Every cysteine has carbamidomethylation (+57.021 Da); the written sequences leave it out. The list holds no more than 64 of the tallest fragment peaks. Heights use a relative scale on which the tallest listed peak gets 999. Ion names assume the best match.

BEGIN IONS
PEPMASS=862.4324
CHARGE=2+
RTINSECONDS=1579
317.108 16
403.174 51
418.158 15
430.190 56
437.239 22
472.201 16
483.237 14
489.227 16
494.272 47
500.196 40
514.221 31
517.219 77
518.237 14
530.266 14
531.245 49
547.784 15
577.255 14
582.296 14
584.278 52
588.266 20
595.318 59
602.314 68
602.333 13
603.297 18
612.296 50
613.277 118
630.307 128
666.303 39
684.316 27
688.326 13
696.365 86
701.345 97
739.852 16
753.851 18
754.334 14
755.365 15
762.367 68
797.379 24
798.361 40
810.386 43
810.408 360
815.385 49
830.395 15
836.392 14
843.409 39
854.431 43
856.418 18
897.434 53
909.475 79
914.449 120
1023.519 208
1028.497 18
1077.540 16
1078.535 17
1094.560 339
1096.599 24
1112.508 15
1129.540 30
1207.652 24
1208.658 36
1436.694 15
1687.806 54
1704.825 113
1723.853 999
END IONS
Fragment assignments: int. SDN (317.11) | b4 (403.17) | int. TSDN (418.16) | int. SDNI (430.19) | a5 (489.23) | y4 (494.27) | b5-NH3 (500.20) | b5 (517.22) | y10++ (547.78) | y5 (595.32) | a6 (602.31) | b6-H2O (612.30) | b6-NH3 (613.28) | b6 (630.31) | b7-NH3 (684.32) | y6 (696.37) | b7 (701.35) | y14-NH3++ (753.85) | y14++ (762.37) | b8-H2O (797.38) | b8-NH3 (798.36) | y7 (810.41) | b8 (815.39) | b9-NH3 (897.43) | y8 (909.48) | b9 (914.45) | y9 (1023.52) | b10 (1028.50) | y10-NH3 (1077.54) | y10-NH3 isotope (1078.54) | y10 (1094.56) | b11-NH3 (1112.51) | b11 (1129.54) | y11 (1207.65) | y13 (1436.69) | precursor (1723.85)
Putative IDs:
- VTSDNIANVNTTGYVR | 99%
PTMs: none
Molecular formula: C72H118N22O27
Calculated mass: 1722.8537 Da
Mass error: -2.0 ppm
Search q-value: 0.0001
Protein match: Flagellar hook-associated protein 1 (flaN, A0A0H3C503)
Protein positions: 23-38
Observed mass: 1722.850 Da

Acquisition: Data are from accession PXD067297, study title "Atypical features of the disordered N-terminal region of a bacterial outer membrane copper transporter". The sample was obtained from Caulobacter vibrioides NA1000. Sample conditions: strain: NA1000; medium: PYE. The protease used was trypsin. Acquired on timsTOF Pro.